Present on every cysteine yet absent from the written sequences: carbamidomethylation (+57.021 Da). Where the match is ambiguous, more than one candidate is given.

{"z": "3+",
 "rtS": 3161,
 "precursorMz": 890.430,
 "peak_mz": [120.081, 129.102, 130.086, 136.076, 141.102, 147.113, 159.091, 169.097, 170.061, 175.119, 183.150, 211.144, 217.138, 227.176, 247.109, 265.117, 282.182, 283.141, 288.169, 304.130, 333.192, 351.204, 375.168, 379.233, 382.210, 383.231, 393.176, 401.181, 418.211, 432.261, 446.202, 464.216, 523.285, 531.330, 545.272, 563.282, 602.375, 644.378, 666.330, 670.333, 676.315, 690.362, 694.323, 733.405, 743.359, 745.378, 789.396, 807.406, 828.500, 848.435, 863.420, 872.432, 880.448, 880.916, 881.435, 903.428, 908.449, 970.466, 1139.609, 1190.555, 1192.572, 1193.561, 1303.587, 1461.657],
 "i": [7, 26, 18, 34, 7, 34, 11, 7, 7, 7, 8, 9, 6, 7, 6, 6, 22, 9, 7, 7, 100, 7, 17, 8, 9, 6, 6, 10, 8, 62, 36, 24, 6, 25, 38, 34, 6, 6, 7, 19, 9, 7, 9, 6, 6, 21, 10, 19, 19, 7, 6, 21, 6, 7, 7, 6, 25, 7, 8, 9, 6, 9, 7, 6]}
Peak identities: 129.102 [y1-H2O], 130.086 [y1-NH3], 136.076 [Y immonium], 147.113 [y1], 159.091 [W immonium], 183.150 [internal PL-CO], 211.144 [internal PL], 247.109 [internal YT-H2O], 265.117 [internal YT], 282.182 [internal PLA], 333.192 [y2], 375.168 [b4-H2O], 383.231 [internal TPLA], 393.176 [b4], 432.261 [y3], 446.202 [b5-H2O], 464.216 [b5], 531.330 [y4], 545.272 [b6-H2O], 563.282 [b6], 602.375 [y5], 666.330 [a7], 676.315 [b7-H2O], 694.323 [b7], 733.405 [y6], 789.396 [b8-H2O], 807.406 [b8], 848.435 [y7], 881.435 [y16²⁺], 908.449 [b9], 1193.561 [y10]
Peptide call: AGYTAVMITPLASAETN(deam)EDMAVVWK - 0.65 / AGYTAVMITPLASAETNEDMAVVWK picked at isotope +1 - 0.30
Source protein: KN motif and ankyrin repeat domain-containing protein 4 (KANK4, Q5T7N3); Protein's organism: Homo sapiens; Precursor neutral mass: 2668.268 Da

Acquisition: The biological source of the sample is Homo sapiens. Proteins were proteolysed with trypsin. The fragmentation method was HCD.